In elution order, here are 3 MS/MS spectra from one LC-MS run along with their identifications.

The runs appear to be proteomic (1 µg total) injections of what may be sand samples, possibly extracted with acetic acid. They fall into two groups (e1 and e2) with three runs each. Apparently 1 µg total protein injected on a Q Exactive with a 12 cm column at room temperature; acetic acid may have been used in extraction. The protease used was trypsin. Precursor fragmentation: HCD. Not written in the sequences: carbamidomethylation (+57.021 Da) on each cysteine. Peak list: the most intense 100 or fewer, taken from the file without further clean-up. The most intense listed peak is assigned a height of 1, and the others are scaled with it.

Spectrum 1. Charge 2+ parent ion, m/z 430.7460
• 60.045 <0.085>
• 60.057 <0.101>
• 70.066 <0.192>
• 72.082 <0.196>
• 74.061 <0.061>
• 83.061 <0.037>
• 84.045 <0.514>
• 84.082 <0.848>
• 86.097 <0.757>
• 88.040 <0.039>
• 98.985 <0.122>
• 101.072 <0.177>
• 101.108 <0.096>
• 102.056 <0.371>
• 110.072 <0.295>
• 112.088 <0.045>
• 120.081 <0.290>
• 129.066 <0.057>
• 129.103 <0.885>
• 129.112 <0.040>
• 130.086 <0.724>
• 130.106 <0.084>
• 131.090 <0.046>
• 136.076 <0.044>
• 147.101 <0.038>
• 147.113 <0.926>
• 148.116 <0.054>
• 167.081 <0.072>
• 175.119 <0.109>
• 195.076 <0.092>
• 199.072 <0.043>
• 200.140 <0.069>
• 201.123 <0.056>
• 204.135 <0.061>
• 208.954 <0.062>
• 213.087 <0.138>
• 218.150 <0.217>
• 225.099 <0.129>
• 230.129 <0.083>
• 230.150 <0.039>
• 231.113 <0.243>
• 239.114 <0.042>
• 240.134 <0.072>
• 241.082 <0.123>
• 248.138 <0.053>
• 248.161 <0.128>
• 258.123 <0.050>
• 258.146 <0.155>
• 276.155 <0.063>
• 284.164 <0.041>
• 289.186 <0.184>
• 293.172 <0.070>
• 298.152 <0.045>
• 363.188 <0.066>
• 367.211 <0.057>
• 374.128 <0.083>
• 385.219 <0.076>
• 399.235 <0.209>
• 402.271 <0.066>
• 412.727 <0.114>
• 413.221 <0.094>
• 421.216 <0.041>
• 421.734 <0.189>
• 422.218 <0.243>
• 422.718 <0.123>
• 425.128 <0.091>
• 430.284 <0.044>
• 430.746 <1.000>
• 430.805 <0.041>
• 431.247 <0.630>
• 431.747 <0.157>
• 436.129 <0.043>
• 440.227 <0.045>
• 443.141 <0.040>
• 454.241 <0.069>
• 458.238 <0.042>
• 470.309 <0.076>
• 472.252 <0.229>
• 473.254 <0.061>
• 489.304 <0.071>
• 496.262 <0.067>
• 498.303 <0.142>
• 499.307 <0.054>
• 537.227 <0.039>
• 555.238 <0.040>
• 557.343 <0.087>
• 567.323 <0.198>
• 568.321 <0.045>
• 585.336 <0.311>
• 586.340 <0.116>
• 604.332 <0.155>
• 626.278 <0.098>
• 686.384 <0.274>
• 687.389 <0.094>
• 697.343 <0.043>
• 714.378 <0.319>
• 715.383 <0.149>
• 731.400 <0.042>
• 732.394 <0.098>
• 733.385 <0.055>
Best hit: RLEVSEK [90%]
Elemental formula: C36H65N11O13; Calculated monoisotopic mass: 859.4763 Da
Peak labels:
- 430.746: prec++
- 147.113: y1
- 129.103: y1-H2O
- 84.082: immonium K-NH3
- 86.097: immonium L/I
- 130.086: y1-NH3
- 431.247: prec++ iso1
- 84.045: immonium E-H2O
- 102.056: immonium E
- 714.378: b6
- 585.336: b5
- 686.384: a6
- 399.235: b3
- 567.323: b5-H2O
- 72.082: immonium V
- 431.747: prec++ iso2
- 258.146: y2-H2O
- 715.383: b6 iso1
- 498.303: b4
- 586.340: b5 iso1
- 101.108: immonium K
- 687.389: a6 iso1
- 557.343: a5
- 60.045: immonium S
- 130.106: y1-H2O iso1
- 470.309: a4
- 293.172: b5++
- 363.188: y3
- 276.155: y2
- 148.116: y1 iso1
- 499.307: b4 iso1
- 131.090: y1-NH3 iso1
- 112.088: immonium R-NH3
- 284.164: b5-H2O++
- 129.112: a1

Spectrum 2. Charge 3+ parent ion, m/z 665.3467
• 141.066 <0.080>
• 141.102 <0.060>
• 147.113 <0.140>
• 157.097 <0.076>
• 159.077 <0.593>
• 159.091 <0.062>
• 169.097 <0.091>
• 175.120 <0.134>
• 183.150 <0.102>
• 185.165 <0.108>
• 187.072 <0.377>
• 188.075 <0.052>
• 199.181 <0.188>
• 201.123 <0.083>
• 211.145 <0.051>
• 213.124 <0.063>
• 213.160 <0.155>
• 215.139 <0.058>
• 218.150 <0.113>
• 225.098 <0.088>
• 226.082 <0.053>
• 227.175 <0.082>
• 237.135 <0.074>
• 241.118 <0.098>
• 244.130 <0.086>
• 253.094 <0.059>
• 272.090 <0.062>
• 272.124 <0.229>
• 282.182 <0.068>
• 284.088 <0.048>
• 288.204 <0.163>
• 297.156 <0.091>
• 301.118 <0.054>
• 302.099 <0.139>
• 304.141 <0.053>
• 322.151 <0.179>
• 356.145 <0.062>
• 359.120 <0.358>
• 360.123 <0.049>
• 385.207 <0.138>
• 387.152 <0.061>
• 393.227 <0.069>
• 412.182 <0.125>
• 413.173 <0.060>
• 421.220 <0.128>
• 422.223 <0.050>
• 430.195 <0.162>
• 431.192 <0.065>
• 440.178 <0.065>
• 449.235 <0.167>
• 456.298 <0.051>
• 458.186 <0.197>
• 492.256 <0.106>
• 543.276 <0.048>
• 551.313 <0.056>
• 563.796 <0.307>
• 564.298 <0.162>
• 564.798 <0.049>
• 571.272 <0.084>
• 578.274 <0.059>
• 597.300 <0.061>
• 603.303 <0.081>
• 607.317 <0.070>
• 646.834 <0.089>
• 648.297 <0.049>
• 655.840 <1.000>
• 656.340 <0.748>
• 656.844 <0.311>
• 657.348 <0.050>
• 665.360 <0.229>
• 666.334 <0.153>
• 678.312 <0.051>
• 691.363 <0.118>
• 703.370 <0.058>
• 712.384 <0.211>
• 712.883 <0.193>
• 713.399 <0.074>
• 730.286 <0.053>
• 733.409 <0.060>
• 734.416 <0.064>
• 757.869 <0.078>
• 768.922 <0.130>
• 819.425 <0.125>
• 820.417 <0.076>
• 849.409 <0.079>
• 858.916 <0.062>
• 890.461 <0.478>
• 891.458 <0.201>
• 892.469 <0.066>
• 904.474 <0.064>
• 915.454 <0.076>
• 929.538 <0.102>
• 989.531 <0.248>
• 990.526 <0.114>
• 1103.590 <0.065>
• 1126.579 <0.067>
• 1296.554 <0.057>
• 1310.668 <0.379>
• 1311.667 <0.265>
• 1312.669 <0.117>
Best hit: DADGVIIPSHVAQLESGSAK [99%]
Elemental formula: C85H140N24O31; Calculated monoisotopic mass: 1993.0116 Da
Peak labels:
- 655.840: y13++
- 656.340: y13++ iso1
- 159.077: a2
- 890.461: y9
- 1310.668: y13
- 187.072: b2
- 359.120: b4
- 656.844: y13++ iso2
- 563.796: y11++
- 1311.667: y13 iso1
- 989.531: y10
- 272.124: internal DGV
- 712.384: y14++
- 891.458: y9 iso1
- 458.186: b5
- 712.883: y14++ iso1
- 199.181: internal II-CO
- 322.151: internal PSH
- 449.235: y5
- 430.195: a5
- 564.298: y11++ iso1
- 213.160: internal VI
- 147.113: y1
- 302.099: b3
- 385.207: internal DGVI
- 768.922: y15++
- 421.220: internal PSHV
- 819.425: y8
- 691.363: y7
- 1312.669: y13 iso2
- 990.526: y10 iso1
- 218.150: y2
- 185.165: internal VI-CO
- 492.256: internal PSHVA
- 183.150: internal IP-CO
- 646.834: y13-H2O++
- 225.098: internal SH
- 571.272: b6
- 201.123: y2-NH3
- 227.175: internal II
- 157.097: internal GV
- 915.454: b19-H2O++
- 237.135: internal HV
- 607.317: y12++
- 1126.579: y11
- 892.469: y9 iso2
- 440.178: b5-H2O
- 904.474: y18++
- 578.274: y6
- 703.370: y14-H2O++
- 304.141: internal PSH-H2O
- 188.075: b2 iso1
- 211.145: internal IP
- 657.348: y13++ iso3
- 422.223: internal PSHV iso1
- 564.798: y11++ iso2
- 360.123: b4 iso1
- 284.088: b3-H2O
- 543.276: a6

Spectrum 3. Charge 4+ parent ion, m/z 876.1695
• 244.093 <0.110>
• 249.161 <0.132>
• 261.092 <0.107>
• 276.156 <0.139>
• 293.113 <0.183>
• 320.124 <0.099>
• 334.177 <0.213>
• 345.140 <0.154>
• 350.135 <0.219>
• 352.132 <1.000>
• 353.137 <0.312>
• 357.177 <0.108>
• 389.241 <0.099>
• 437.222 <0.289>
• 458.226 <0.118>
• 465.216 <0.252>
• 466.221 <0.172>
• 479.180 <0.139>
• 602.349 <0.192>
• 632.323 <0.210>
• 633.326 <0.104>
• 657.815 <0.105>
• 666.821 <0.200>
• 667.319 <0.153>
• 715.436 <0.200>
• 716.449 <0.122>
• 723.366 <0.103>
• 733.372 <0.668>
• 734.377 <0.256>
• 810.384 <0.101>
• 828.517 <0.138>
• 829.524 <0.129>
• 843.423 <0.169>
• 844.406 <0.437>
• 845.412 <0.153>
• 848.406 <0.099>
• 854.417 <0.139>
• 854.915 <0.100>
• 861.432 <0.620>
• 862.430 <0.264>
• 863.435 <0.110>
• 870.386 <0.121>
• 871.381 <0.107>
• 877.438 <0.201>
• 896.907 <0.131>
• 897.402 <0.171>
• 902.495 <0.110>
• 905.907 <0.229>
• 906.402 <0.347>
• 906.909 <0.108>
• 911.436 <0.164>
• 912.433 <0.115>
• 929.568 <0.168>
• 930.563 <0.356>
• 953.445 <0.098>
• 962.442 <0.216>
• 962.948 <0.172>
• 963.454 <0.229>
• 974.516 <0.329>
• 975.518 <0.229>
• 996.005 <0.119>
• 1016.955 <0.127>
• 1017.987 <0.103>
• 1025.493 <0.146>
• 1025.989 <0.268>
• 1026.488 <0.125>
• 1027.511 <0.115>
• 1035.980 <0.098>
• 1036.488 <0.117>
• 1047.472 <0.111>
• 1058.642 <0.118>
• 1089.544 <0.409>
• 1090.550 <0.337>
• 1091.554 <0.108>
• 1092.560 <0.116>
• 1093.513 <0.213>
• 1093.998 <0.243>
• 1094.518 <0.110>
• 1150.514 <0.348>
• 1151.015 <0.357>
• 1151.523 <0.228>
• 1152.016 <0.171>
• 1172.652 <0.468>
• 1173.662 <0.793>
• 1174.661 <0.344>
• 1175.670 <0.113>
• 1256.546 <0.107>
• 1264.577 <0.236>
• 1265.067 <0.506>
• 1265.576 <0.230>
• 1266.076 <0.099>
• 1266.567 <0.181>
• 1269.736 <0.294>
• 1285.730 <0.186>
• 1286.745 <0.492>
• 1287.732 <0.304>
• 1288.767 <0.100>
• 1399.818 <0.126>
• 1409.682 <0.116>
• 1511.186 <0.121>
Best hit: DAYEPEWPDREHLTAIFDNLDIQTNELEK [99%]
Elemental formula: C155H229N39O54; Calculated monoisotopic mass: 3500.6372 Da
Peak labels:
- 733.372: y6
- 861.432: y7
- 844.406: y7-NH3
- 1089.544: y9
- 1151.015: b19++ iso1
- 1150.514: b19++
- 906.402: b15++ iso1
- 1090.550: y9 iso1
- 974.516: y8
- 862.430: y7 iso1
- 734.377: y6 iso1
- 1264.577: b21++
- 975.518: y8 iso1
- 905.907: b15++
- 963.454: b16++ iso2
- 1151.523: b19++ iso2
- 350.135: b3
- 962.442: b16++
- 632.323: y5
- 962.948: b16++ iso1
- 897.402: b15-NH3++
- 1152.016: b19++ iso3
- 843.423: y7-H2O
- 345.140: internal TNE
- 845.412: y7-NH3 iso1
- 479.180: b4
- 276.156: y2
- 896.907: b15-H2O++
- 870.386: b14++
- 458.226: internal DIQT
- 1036.488: b17++ iso1
- 1092.560: y9 iso3
- 863.435: y7 iso2
- 906.909: b15++ iso2
- 1091.554: y9 iso2
- 357.177: internal DIQ
- 633.326: y5 iso1
- 389.241: y3
- 953.445: b16-H2O++
- 1035.980: b17++
Probable co-eluting peptide: MGYLIDQTILNELVK (2+), giving b3 352.132, b4 465.216, y5 602.349, y6 715.436, y7 828.517, y8 929.568, y10 1172.652, y11 1285.730